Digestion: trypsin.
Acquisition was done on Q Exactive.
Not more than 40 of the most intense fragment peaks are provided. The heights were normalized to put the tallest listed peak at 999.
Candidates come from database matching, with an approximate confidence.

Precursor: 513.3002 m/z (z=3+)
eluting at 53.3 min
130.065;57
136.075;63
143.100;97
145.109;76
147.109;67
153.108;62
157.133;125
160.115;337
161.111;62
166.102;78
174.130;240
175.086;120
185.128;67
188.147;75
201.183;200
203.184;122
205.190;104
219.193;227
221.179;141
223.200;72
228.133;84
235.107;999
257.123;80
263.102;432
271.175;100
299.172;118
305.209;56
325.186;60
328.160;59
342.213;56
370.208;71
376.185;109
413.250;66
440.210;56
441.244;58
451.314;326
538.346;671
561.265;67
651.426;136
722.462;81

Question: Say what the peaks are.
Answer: y(1) +K(+304.21) 451.31 | y(2) +S 538.35 | y(3) +I 651.43 | y(4) +A 722.46 | b(2) +DF 263.10 | b(3) +L 376.19 | b(6) +AGG 561.27 | a(2) 235.11 | int(LA-CO) 157.13 | int(LA) 185.13 | int(GGI) 228.13 | tag ion 305.21

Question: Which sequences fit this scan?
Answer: DFLAGGIAAAISK(+304.21) - 99%

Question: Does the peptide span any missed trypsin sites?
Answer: Missed cleavages: none.

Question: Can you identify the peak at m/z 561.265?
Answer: m/z 561.265 is labelled b(6), which refers to the first 6 residues (DFLAGG), charge 1+.

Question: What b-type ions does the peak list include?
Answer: b2, b3 and b6.